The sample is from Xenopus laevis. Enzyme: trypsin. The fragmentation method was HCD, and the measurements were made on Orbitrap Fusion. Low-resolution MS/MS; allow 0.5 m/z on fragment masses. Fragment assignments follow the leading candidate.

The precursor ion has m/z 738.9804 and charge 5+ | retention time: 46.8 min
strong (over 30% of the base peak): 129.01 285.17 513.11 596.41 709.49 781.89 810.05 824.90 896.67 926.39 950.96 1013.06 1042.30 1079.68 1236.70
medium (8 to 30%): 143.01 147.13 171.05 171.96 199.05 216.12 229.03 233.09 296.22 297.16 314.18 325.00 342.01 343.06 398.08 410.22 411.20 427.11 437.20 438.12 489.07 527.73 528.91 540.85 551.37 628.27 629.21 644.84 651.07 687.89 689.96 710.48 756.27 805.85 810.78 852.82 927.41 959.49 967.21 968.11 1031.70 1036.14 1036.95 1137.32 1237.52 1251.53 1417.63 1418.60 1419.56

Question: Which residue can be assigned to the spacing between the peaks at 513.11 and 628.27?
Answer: The spacing of 115.16 matches aspartate (D), whose residue mass is 115.03.

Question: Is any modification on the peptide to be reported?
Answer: No, none.

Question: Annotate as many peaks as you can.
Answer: 824.90 y23+++; 1013.06 y28+++; 709.49 y13++; 926.39 y9; 596.41 y11++; 1079.68 y30+++; 513.11 y5; 950.96 y26+++; 1236.70 y23++; 285.17 b3; 896.67 y25+++; 756.27 y7; 171.05 b2; 927.41 y9 isotope; 852.82 y16++; 527.73 y10++; 1031.70 y19++; 343.06 y3; 438.12 b5-NH3 or y4-H2O; 628.27 y6; 143.01 a2; 342.01 b4; 1137.32 b22++; 437.20 b5-H2O; 1417.63 y13

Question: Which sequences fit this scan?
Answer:
  LGNGLLSGEYSKPALEKDNDTAPEHKGLQDGIAPR: firm

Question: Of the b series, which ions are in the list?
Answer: b2, b3, b4 and b22.

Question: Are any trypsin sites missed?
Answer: The count is 2, after K17 and K26.

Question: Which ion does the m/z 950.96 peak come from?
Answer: Ion y26+++ is the peak at m/z 950.96: the last 26 residues (YSKPALEKDNDTAPEHKGLQDGIAPR), charge 3+.

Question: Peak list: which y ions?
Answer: y3, y5, y6, y7, y9, y10, y11, y13, y16, y19, y23, y25, y26, y28 and y30.